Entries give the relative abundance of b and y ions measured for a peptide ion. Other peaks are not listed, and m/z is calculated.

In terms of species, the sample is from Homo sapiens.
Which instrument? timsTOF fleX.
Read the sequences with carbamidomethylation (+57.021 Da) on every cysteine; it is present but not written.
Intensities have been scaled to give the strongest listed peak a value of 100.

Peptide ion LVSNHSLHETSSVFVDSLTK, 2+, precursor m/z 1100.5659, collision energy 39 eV
551.294 = 80.3 [b5]
563.304 = 100.0 [y5]
638.326 = 59.1 [b6]
751.410 = 38.0 [b7]
888.469 = 52.1 [b8]

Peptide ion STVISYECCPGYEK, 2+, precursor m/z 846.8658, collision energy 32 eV
288.155 = 100.0 [b3]
401.239 = 59.9 [b4]
439.219 = 74.8 [y3]
488.271 = 92.1 [b5]
593.293 = 32.3 [y5]
651.335 = 29.9 [b6]
753.324 = 43.3 [y6]
780.377 = 66.2 [b7]
913.354 = 30.7 [y7]
940.408 = 53.6 [b8]
1042.397 = 46.5 [y8]
1100.439 = 23.6 [b9]
1205.460 = 39.4 [y9]
1292.492 = 44.9 [y10]
1405.576 = 31.5 [y11]

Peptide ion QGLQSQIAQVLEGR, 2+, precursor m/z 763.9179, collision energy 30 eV
299.171 = 40.6 [b3]
361.183 = 12.8 [y3]
427.230 = 43.8 [b4]
474.267 = 62.0 [y4]
573.336 = 43.8 [y5]
701.394 = 32.1 [y6]
755.405 = 100.0 [b7]
772.431 = 27.8 [y7]
885.515 = 23.0 [y8]
954.500 = 29.4 [b9]
1013.574 = 42.2 [y9]
1053.569 = 5.3 [b10]
1100.606 = 25.7 [y10]
1166.653 = 17.1 [b11]
1228.664 = 39.0 [y11]
1295.695 = 19.3 [b12]

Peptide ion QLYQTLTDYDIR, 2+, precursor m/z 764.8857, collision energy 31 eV
288.203 = 85.1 [y2]
403.230 = 60.9 [y3]
405.213 = 70.1 [b3]
533.272 = 77.0 [b4]
634.320 = 73.6 [b5]
681.320 = 39.1 [y5]
747.404 = 25.3 [b6]
782.368 = 100.0 [y6]
848.451 = 70.1 [b7]
895.452 = 51.7 [y7]
963.478 = 100.0 [b8]
996.500 = 87.4 [y8]
1124.558 = 79.3 [y9]
1287.622 = 11.5 [y10]

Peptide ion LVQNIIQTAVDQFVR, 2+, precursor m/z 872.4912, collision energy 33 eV
341.218 = 40.8 [b3]
421.256 = 50.0 [y3]
455.261 = 46.9 [b4]
549.314 = 33.1 [y4]
568.345 = 100.0 [b5]
664.341 = 38.5 [y5]
681.429 = 29.2 [b6]
763.410 = 55.4 [y6]
809.488 = 56.9 [b7]
834.447 = 36.2 [y7]
910.536 = 38.5 [b8]
935.495 = 52.3 [y8]
981.573 = 38.5 [b9]
1063.553 = 38.5 [y9]
1080.641 = 42.3 [b10]
1176.637 = 16.9 [y10]
1195.668 = 66.2 [b11]
1289.721 = 23.8 [y11]
1323.727 = 9.2 [b12]
1403.764 = 43.8 [y12]

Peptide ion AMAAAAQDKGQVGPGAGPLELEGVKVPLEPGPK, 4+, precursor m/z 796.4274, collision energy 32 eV
274.122 = 100.0 [b3]
398.240 = 52.4 [y4]
416.196 = 69.7 [b5]
487.233 = 37.7 [b6]
522.251 = 63.9 [b11 2+]
560.840 = 52.4 [y11 2+]
600.296 = 74.6 [b13 2+]
615.292 = 19.7 [b7]
712.851 = 62.3 [b16 2+]
730.319 = 71.3 [b8]
737.419 = 22.9 [y7]
802.967 = 19.7 [y15 2+]
851.493 = 43.4 [y16 2+]
880.004 = 90.2 [y17 2+]
944.033 = 63.9 [y19 2+]
964.583 = 41.8 [y9]
992.559 = 69.7 [y20 2+]
1021.070 = 77.9 [y21 2+]
1043.494 = 80.3 [b11]
1142.562 = 42.6 [b12]
1199.584 = 9.8 [b13]
1691.853 = 29.5 [b19]

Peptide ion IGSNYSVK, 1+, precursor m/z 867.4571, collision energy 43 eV
496.277 = 84.0 [y4]
535.251 = 66.7 [b5]
610.320 = 100.0 [y5]
622.283 = 89.4 [b6]
754.373 = 65.3 [y7]

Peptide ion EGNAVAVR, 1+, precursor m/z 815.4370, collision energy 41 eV
345.224 = 48.2 [y3]
372.151 = 46.4 [b4]
471.220 = 53.6 [b5]
542.257 = 25.9 [b6]
629.373 = 19.6 [y6]
686.394 = 100.0 [y7]

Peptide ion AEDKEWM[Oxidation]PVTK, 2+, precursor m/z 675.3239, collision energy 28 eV
347.229 = 96.1 [y3]
444.282 = 99.0 [y4]
759.331 = 57.3 [b6]
906.366 = 45.6 [b7]
906.439 = 100.0 [y7]
1102.487 = 57.3 [b9]

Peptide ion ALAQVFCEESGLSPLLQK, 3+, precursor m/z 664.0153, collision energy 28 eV
343.216 = 100.0 [y6 2+]
384.224 = 24.0 [b4]
483.293 = 57.0 [b5]
501.340 = 34.0 [y4]
598.392 = 65.0 [y5]
685.424 = 66.0 [y6]
754.377 = 62.0 [y13 2+]
790.392 = 57.0 [b7]
855.530 = 65.0 [y8]
919.434 = 49.0 [b8]
942.562 = 97.0 [y9]
1192.530 = 44.0 [b11]